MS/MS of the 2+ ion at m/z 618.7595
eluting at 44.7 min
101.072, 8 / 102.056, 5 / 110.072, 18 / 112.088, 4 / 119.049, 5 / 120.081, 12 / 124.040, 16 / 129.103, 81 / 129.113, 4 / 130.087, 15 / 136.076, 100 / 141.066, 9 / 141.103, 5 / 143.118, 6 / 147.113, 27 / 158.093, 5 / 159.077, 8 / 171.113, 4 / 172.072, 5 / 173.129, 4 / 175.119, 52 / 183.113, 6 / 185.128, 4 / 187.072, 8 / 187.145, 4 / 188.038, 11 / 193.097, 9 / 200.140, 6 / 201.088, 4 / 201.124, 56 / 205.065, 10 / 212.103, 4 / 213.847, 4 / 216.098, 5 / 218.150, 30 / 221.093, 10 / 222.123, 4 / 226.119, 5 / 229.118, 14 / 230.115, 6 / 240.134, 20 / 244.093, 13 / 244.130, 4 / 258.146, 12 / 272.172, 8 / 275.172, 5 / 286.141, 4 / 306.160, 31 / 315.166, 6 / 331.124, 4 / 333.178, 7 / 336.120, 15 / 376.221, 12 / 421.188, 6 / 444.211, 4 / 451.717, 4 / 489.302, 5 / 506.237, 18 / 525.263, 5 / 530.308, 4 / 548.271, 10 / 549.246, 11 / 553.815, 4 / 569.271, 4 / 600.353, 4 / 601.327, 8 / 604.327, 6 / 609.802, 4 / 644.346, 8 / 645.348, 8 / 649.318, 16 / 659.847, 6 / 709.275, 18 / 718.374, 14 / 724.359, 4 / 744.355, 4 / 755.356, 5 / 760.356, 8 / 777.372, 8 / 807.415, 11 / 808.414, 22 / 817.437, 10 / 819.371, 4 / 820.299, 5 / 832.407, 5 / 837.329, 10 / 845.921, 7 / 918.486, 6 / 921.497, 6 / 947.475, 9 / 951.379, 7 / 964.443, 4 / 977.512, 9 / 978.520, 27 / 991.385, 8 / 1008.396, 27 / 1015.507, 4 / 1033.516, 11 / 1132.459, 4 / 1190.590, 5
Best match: DLGNQC(+57.02)QDMR (confidence 99%)
Explained intensity: 24%
Bond coverage: 8 of 9
Order not fixed by the main ion series: D1-L2
Peak labels: 101.072 (imm Q), 112.088 (imm R-NH3), 129.113 (imm R), 158.093 (y1-NH3), 175.119 (y1), 201.124 (a2), 229.118 (b2), 258.146 (a3), 286.141 (b3), 306.160 (y2), 421.188 (y3), 549.246 (y4), 709.275 (y5), 837.329 (y6), 951.379 (y7), 1008.396 (y8)
Apparently also in the isolation window: GM(+15.99)DTVNDITQK (2+, m/z 619.29): 147.113 (y1), 205.065 (b2), 275.172 (y2), 376.221 (y3), 489.302 (y4), 604.327 (y5), 718.374 (y6), 817.437 (y7), 918.486 (y8), 1033.516 (y9)

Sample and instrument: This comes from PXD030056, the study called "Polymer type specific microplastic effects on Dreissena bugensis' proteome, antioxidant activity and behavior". Taxon: Dreissena rostriformis bugensis. Conditions of this sample: material: digestive gland. Proteins were subjected to digestion with trypsin. Which instrument? Q Exactive HF-X.